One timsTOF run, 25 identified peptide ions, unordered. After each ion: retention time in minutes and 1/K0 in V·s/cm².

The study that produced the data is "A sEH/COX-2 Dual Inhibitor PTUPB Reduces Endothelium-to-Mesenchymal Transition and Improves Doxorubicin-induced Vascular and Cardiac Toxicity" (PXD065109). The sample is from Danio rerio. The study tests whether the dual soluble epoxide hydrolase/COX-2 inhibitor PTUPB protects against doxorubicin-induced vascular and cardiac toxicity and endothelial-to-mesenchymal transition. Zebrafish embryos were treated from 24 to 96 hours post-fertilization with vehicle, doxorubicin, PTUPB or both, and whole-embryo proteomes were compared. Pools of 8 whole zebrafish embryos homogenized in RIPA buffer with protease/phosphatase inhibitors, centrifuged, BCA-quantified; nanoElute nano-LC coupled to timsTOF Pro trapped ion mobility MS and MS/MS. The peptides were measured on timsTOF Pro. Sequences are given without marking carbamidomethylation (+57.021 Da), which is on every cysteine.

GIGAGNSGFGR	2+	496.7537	53.0	0.792
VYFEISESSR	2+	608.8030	64.4	0.880
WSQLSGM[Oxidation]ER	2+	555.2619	52.6	0.837
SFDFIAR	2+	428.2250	67.2	0.763
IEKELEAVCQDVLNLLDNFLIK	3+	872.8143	70.1	0.985
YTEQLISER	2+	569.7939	53.4	0.866
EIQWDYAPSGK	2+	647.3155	61.1	0.906
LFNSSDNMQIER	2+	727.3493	61.1	0.953
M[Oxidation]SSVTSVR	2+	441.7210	19.0	0.746
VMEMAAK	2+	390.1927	21.8	0.727
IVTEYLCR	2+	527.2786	61.6	0.838
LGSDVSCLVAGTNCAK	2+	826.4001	57.0	1.019
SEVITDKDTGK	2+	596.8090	18.6	0.863
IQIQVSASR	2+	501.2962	53.3	0.813
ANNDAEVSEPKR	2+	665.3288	18.1	0.892
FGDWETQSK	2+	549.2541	57.6	0.817
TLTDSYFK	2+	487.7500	63.0	0.808
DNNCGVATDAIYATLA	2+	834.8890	52.8	1.049
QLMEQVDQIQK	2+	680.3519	55.9	0.938
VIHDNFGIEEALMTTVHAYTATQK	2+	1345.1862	69.3	1.334
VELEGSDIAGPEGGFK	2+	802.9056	61.1	0.987
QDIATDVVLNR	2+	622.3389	59.1	0.897
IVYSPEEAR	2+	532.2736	52.5	0.824
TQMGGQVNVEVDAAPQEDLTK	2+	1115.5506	52.9	1.238
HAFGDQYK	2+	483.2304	20.5	0.795